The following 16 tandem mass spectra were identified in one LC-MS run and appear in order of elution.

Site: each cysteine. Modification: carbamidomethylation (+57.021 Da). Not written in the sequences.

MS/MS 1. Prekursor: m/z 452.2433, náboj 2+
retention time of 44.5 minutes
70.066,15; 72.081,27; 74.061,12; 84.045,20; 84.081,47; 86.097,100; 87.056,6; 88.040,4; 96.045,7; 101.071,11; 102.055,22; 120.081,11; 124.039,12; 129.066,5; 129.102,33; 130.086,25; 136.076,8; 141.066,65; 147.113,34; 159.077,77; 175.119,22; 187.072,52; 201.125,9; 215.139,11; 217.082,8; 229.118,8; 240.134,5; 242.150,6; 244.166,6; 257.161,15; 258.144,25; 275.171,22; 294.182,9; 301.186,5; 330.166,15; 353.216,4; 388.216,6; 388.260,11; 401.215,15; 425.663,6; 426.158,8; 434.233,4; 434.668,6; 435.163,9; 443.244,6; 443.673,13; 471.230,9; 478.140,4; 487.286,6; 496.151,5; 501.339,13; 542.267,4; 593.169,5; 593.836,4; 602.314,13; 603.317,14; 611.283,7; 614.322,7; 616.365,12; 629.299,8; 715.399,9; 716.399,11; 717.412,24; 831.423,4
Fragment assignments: 147.113 (y1 +K); 275.171 (y2 +Q); 501.339 (y4 +LI); 616.365 (y5 +D); 717.412 (y6 +T); 187.072 (b2 +GE); 129.102 (y1-H2O); 130.086 (y1-NH3); 257.161 (y2-H2O); 258.144 (y2-NH3); 159.077 (a2); 330.166 (int TDL); 74.061 (immonium T); 84.045 (immonium E-H2O); 84.081 (immonium K-NH3); 86.097 (immonium L/I); 88.040 (immonium D); 101.071 (immonium Q); 102.055 (immonium E)
Peptide candidates:
* GETDLIQK, almost certain
Precursor neutral mass: 902.472 Da
Order not fixed by the main ion series: G1-E2

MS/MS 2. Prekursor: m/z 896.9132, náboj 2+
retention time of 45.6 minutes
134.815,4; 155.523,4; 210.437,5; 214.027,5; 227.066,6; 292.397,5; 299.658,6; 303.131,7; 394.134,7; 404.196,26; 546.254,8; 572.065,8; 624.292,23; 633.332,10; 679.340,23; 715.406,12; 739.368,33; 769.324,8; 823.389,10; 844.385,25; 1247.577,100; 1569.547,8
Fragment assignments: 404.196 (y3 +PCK); 633.332 (y5 +TK); 1247.577 (y10); 624.292 (y10++); 303.131 (b3 +SSQ); 546.254 (b6 +SGV); 844.385 (y15-H2O++); 739.368 (b8-NH3)
Peptide candidates:
* SSQSGVPLECDTKPCK, highly likely
Precursor neutral mass: 1791.812 Da
Order not fixed by the main ion series: S1-Q3, S4-V6, P7-D11, T12-K13, P14-K16

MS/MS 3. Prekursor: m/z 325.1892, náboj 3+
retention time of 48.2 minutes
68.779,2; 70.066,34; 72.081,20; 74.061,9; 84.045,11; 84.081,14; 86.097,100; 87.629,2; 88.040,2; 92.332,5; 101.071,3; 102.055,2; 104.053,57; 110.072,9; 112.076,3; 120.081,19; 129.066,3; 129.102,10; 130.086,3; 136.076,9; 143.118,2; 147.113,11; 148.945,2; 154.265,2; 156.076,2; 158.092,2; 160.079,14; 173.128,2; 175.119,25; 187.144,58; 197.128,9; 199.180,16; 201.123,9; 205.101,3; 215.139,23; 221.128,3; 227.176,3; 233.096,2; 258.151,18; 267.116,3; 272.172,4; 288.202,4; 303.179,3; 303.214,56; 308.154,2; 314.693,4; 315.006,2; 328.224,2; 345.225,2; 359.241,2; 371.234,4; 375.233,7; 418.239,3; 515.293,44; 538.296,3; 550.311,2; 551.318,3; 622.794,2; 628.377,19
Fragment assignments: 175.119 (y1 +R); 303.214 (y2 +K); 418.239 (y3 +D); 515.293 (y4 +P); 258.151 (y4++); 628.377 (y5 +L); 314.693 (y5++); 371.234 (y6++ +I); 233.096 (b2 +MT); 158.092 (y1-NH3); 205.101 (a2); 187.144 (int TI-CO); 197.128 (int TI-H2O); 199.180 (int IL-CO); 215.139 (int TI); 227.176 (int IL); 328.224 (int TIL); 70.066 (immonium P); 74.061 (immonium T); 84.081 (immonium K-NH3); 86.097 (immonium L/I); 88.040 (immonium D); 104.053 (immonium M)
Peptide candidates:
* MTILPDKR, almost certain
Precursor neutral mass: 972.546 Da
Order not fixed by the main ion series: M1-T2

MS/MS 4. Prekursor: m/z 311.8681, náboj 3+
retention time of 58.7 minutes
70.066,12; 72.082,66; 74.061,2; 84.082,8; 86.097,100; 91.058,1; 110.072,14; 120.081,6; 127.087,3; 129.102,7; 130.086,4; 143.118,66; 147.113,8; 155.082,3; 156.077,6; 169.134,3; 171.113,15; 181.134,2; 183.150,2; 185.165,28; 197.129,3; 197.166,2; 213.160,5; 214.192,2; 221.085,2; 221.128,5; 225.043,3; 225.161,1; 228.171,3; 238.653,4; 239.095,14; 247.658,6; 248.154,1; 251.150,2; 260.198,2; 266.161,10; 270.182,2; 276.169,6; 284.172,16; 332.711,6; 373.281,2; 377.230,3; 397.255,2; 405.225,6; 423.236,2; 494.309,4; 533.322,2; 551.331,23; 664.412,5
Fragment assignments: 147.113 (y1 +K); 74.061 (y1++); 284.172 (y2 +H); 397.255 (y3 +I); 494.309 (y4 +P); 247.658 (y4++); 551.331 (y5 +G); 276.169 (y5++); 664.412 (y6 +L); 332.711 (y6++); 171.113 (b2 +GL); 270.182 (b3 +V); 129.102 (y1-H2O); 130.086 (y1-NH3); 266.161 (y2-H2O); 143.118 (a2); 127.087 (int GP-CO); 155.082 (int GP); 185.165 (int LV-CO); 213.160 (int LV); 251.150 (int IH); 405.225 (int GPIH); 70.066 (immonium P); 72.082 (immonium V); 84.082 (immonium K-NH3); 86.097 (immonium L/I); 110.072 (immonium H)
Peptide candidates:
* GLVLGPIHK, almost certain
Precursor neutral mass: 932.582 Da
Order not fixed by the main ion series: G1-L2

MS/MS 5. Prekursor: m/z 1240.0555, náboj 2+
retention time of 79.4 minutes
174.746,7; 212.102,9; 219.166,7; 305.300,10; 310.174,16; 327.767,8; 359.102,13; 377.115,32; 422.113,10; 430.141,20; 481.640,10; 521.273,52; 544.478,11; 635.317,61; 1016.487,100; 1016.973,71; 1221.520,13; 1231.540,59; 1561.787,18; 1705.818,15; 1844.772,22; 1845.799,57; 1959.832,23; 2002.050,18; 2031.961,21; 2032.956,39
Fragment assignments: 310.174 (y2 +YK); 521.273 (y4 +PN); 635.317 (y5 +N); 1561.787 (y12); 2031.961 (y17); 1016.487 (y17++); 377.115 (b3 +CES); 1844.772 (b16); 359.102 (b3-H2O); 430.141 (b4-H2O); 1231.540 (p-NH3++); 212.102 (int NP); 2032.956 (y17 isotope)
Peptide candidates:
* CESAPGCGVWQRPMIDNPNYK, highly likely
Precursor neutral mass: 2478.096 Da
Order not fixed by the main ion series: C1-S3, P5-V9, W10-D16, P18-N19, Y20-K21

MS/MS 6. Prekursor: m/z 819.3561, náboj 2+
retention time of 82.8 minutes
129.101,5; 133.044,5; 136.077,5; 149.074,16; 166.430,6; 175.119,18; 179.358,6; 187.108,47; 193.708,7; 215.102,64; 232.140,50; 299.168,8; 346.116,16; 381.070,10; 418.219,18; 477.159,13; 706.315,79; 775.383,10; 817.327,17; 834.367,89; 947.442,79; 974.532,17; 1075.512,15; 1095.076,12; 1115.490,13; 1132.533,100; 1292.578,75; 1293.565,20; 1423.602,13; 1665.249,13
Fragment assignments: 175.119 (y1 +R); 232.140 (y2 +G); 418.219 (y3 +W); 706.315 (y5 +CQ); 834.367 (y6 +Q); 947.442 (y7 +L); 1075.512 (y8 +Q); 1132.533 (y9 +G); 1423.602 (y11 +MC); 215.102 (b2 +DV); 187.108 (a2); 346.116 (int CGQ); 477.159 (int MCGQ); 133.044 (immonium C(cam))
Peptide candidates:
* DVMCGQLQCQWGR, almost certain
Precursor neutral mass: 1636.698 Da
Order not fixed by the main ion series: D1-V2, M3-C4, C9-Q10

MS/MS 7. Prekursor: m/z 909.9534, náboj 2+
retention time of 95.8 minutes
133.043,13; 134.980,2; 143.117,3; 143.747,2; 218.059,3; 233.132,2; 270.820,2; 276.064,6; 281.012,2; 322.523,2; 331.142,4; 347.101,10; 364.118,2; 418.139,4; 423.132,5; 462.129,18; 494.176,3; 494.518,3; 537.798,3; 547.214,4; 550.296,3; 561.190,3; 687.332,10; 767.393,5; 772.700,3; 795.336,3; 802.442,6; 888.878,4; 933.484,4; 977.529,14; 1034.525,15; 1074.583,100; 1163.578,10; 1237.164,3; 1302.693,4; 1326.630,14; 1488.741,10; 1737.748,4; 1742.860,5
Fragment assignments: 767.393 (y6); 977.529 (y8 +PL); 1074.583 (y9 +P); 537.798 (y9++); 1302.693 (y11 +DL); 331.142 (b3 +AVC); 143.117 (a2); 218.059 (int CG); 347.101 (int CGE); 462.129 (int CGED); 687.332 (int PPLTYD); 133.043 (immonium C(cam))
Peptide candidates:
* AVCGEDLPPLTYDQLK, highly likely
Precursor neutral mass: 1817.892 Da
Order not fixed by the main ion series: A1-C3, G4-E5, D6-L7, P9-L10, T11-K16

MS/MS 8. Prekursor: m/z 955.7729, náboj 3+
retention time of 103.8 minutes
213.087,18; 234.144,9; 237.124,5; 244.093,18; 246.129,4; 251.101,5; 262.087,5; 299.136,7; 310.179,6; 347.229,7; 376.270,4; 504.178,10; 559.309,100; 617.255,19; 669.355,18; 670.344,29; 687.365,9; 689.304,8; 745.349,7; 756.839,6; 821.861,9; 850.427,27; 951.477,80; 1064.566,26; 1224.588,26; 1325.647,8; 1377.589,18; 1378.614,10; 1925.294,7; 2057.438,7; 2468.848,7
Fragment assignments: 234.144 (y2 +SK); 347.229 (y3 +L); 850.427 (y7); 951.477 (y8 +T); 1064.566 (y9 +I); 1224.588 (y10 +C); 1325.647 (y11 +T); 244.093 (b3 +AGD); 504.178 (b5 +ME); 617.255 (b6 +L); 745.349 (b7 +K); 1377.589 (b13); 689.304 (b13++); 262.087 (int TC)
Peptide candidates:
* AGDMELKPFSGEDYTCITFQP(+15.99)DLSK, almost certain
Precursor neutral mass: 2864.297 Da
Order not fixed by the main ion series: A1-D3, M4-E5, P8-D13, F19-D22, S24-K25

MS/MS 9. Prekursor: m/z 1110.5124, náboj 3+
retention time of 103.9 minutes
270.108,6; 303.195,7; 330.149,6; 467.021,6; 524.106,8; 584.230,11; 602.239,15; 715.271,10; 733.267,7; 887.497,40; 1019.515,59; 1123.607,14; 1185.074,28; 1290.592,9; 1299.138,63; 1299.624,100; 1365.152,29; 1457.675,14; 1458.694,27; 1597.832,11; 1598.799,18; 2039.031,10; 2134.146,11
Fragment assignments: 887.497 (y8); 1123.607 (y10 +HV); 1597.832 (y14); 1019.515 (y18++); 1185.074 (y21++ +TTE); 1299.138 (y23++ +PM); 1457.675 (y26++ +GEM); 602.239 (b6); 1290.592 (y23-NH3++); 270.108 (b3-H2O); 584.230 (b6-H2O); 715.271 (b7-H2O); 330.149 (int PMT)
Peptide candidates:
* DATQGEMPMTTEPDLDNCTVHVLTSQSPVR, highly likely
Precursor neutral mass: 3328.515 Da
Order not fixed by the main ion series: D1-Q4, G5-E6, P8-M9, T10-E12, P13-D16, N17-V20, H21-V22, L23-R30

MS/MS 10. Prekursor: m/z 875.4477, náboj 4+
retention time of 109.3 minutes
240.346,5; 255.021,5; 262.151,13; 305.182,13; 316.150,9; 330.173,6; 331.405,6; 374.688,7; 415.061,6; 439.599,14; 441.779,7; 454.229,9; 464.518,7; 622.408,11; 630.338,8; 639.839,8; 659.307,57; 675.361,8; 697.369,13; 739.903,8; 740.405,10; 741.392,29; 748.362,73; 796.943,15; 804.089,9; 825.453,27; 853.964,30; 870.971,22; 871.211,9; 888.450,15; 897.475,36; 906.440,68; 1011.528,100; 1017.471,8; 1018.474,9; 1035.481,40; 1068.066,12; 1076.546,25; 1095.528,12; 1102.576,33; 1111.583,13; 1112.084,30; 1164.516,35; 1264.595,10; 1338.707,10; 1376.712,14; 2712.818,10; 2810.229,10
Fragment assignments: 305.182 (y3 +ASK); 748.362 (y7); 374.688 (y7++); 906.440 (y9 +GT); 1035.481 (y10 +E); 1164.516 (y11 +E); 697.369 (b6); 825.453 (b7 +K); 639.839 (b11++); 739.903 (b13++ +LS); 853.964 (b15++ +ID); 897.475 (b16++ +S); 1011.528 (b18++ +LD); 1068.066 (b19++ +L); 1111.583 (b20++ +S); 741.392 (b20+++); 1017.471 (y10-H2O); 1102.576 (b20-H2O++); 316.150 (int DLS); 454.229 (int EPQV); 740.405 (b13++ isotope); 1018.474 (y10-H2O isotope); 1112.084 (b20++ isotope)
Peptide candidates:
* SREPQVKPQLDLSIDSLDLSLEEGTPCSVASK, highly likely
Precursor neutral mass: 3497.762 Da
Order not fixed by the main ion series: S1-V6, P8-D11, L12-S13, I14-D15, L17-D18, G24-T25, P26-V29, A30-K32

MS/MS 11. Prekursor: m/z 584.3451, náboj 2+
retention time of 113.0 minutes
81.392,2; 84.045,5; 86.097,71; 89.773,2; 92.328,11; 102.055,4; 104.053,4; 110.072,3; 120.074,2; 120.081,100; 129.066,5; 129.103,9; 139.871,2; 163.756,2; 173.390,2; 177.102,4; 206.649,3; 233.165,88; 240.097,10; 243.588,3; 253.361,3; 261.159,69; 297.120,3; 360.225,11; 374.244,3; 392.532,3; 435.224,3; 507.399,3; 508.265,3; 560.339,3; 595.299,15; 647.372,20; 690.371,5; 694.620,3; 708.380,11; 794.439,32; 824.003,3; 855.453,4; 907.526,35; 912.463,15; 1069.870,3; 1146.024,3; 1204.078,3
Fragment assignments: 360.225 (y3 +VNK); 560.339 (y5 +SL); 647.372 (y6 +S); 794.439 (y7 +F); 261.159 (b2 +FL); 374.244 (b3 +L); 907.526 (b8); 129.103 (y1-H2O); 233.165 (a2); 435.224 (int LFSS); 86.097 (immonium L/I); 120.081 (immonium F)
Peptide candidates:
* FLLFSSLVNK, almost certain
Precursor neutral mass: 1166.676 Da
Order not fixed by the main ion series: F1-L2, S6-L7, N9-K10
Probably co-isolated: EQGFLSFWR [z=2] - 508.265 (y3); 595.299 (y4); 708.380 (y5); 855.453 (y6)

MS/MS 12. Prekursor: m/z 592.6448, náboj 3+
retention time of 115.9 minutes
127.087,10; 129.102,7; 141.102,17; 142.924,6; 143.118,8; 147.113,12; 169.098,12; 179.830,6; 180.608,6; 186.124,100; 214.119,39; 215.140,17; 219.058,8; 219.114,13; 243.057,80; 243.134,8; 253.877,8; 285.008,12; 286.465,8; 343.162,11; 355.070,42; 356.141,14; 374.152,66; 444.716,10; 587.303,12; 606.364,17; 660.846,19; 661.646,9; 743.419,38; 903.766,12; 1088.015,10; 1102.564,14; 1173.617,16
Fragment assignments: 147.113 (y1 +K); 606.364 (y5); 743.419 (y6 +H); 1102.564 (y9 +EMV); 1173.617 (y10 +A); 587.303 (y10++); 660.846 (y11++ +F); 214.119 (b2 +NV); 343.162 (b3 +E); 129.102 (y1-H2O); 186.124 (a2); 215.140 (int EL-CO); 219.114 (int FA); 243.134 (int EL)
Peptide candidates:
* NVELFAEMVHFQALK, almost certain
Precursor neutral mass: 1774.913 Da
Order not fixed by the main ion series: N1-V2, E7-V9, F11-L14

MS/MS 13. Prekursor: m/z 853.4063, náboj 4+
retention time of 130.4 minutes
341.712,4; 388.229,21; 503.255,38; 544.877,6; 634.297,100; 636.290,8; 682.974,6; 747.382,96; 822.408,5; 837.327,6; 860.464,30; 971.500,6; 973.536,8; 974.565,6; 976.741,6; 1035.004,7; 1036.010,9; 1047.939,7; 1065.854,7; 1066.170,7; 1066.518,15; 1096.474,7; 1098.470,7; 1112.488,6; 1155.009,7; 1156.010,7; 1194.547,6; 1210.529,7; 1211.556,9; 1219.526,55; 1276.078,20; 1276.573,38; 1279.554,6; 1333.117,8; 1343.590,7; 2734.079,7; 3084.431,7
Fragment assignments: 388.229 (y3 +NVR); 503.255 (y4 +D); 634.297 (y5 +M); 747.382 (y6 +L); 860.464 (y7 +L); 973.536 (y8 +L); 1035.004 (y17++); 1065.854 (y27+++); 636.290 (b6); 1211.556 (b11); 1047.939 (b18++); 1098.470 (b19++ +T); 1155.009 (b20++ +L); 1219.526 (b21++ +E); 1276.078 (b22++ +L); 1210.529 (b21-H2O++); 1276.573 (b22++ isotope)
Peptide candidates:
* SQSSVFHGFFSMPETHCQTLELLLMDNVR, highly likely
Precursor neutral mass: 3409.596 Da
Order not fixed by the main ion series: S1-Q2, S3-F6, H7-S11, P13-Q18, N27-R29

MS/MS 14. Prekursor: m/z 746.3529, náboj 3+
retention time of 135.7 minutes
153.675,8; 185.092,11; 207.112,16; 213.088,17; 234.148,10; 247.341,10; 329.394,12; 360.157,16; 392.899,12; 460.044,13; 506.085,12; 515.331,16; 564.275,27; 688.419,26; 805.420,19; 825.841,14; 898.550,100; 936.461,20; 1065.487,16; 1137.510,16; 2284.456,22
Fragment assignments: 234.148 (y2 +SK); 564.275 (y5 +CVA); 805.420 (y7 +LQ); 936.461 (y8 +M); 1065.487 (y9 +E)
Peptide candidates:
* EADVTEGLDLEEMLQCVASK, highly likely
Precursor neutral mass: 2236.037 Da
Order not fixed by the main ion series: E1-E11, L14-Q15, C16-A18, S19-K20

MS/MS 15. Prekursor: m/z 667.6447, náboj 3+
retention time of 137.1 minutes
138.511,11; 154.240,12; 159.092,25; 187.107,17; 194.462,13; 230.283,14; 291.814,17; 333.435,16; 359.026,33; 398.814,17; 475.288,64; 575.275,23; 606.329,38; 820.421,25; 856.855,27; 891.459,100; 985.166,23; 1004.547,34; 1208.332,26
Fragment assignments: 475.288 (y4); 606.329 (y5 +M); 820.421 (y7 +DV); 891.459 (y8 +A); 1004.547 (y9 +L); 159.092 (immonium W)
Peptide candidates:
* EGMYDGSWALADVMSQLK, highly likely
Precursor neutral mass: 1999.912 Da
Order not fixed by the main ion series: E1-A9, D12-V13, S15-K18

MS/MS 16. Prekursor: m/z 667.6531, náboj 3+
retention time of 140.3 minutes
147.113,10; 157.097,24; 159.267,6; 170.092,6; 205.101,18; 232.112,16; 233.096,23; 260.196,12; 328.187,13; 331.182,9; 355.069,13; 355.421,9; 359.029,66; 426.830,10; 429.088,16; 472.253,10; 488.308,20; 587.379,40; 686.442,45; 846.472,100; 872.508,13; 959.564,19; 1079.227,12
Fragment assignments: 147.113 (y1 +K); 260.196 (y2 +L); 488.308 (y4 +DL); 587.379 (y5 +V); 686.442 (y6 +V); 846.472 (y7 +C); 959.564 (y8 +L); 233.096 (b2 +TM); 205.101 (a2); 328.187 (int VDL)
Peptide candidates:
* TMMFSEDEALCVVDLLK, almost certain
Precursor neutral mass: 1999.937 Da
Order not fixed by the main ion series: T1-M2, M3-A9, D14-L15

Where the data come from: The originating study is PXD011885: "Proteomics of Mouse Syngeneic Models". This sample is of Mus musculus origin. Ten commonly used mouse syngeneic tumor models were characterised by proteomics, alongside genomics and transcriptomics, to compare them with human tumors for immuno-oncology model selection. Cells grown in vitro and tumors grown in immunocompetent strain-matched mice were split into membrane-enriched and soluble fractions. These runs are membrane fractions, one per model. Experimental condition: strain: LLCsr; tumor type: lung cancer; extract: membrane-enriched fraction. The proteins underwent trypsin digestion. Instrument and fragmentation method: Q Exactive, HCD.